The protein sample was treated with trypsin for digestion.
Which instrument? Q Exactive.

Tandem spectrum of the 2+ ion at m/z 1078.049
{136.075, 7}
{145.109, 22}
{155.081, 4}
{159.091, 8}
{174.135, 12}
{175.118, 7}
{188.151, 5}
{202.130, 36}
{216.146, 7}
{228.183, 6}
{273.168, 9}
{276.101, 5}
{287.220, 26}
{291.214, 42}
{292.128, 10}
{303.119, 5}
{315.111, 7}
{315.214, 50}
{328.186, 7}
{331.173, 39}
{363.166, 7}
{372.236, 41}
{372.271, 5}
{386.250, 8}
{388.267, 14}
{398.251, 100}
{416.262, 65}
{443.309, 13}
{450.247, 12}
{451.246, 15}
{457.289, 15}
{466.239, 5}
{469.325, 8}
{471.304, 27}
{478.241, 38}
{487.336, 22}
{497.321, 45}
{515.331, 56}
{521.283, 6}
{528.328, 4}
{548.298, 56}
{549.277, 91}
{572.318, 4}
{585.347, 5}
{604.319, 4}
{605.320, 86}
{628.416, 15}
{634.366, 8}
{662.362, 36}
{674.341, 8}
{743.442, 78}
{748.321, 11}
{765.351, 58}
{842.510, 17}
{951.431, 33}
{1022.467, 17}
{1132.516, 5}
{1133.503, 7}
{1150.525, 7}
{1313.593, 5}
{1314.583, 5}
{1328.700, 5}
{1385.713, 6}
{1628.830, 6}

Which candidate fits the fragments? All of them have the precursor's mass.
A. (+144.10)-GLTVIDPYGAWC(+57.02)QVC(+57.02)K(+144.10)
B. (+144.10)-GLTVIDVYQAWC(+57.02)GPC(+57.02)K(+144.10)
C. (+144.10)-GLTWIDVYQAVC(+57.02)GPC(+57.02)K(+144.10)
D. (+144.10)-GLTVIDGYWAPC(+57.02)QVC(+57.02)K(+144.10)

Option: B; peptide: (+144.10)-GLTVIDVYQAWC(+57.02)GPC(+57.02)K(+144.10). Matched ions (b and y): 8 for A, 16 for B, 8 for C and 8 for D.

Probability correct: 99%
Annotated peaks: 291.214 = y1 | 451.246 = y2 | 548.298 = y3 | 605.320 = y4 | 765.351 = y5 | 951.431 = y6 | 1022.467 = y7 | 1150.525 = y8 | 1313.593 = y9 | 202.130 = b1 | 315.214 = b2 | 416.262 = b3 | 515.331 = b4 | 628.416 = b5 | 743.442 = b6 | 842.510 = b7 | 748.321 = y5-NH3 | 1133.503 = y8-NH3 | 398.251 = b3-H2O | 497.321 = b4-H2O | 174.135 = a1 | 287.220 = a2 | 388.267 = a3 | 487.336 = a4 | 155.081 = int. GP | 292.128 = int. YQ | 315.111 = int. C(+57.02)GP | 328.186 = int. VID | 363.166 = int. YQA | 136.075 = immonium Y | 159.091 = immonium W | 145.109 = whole tag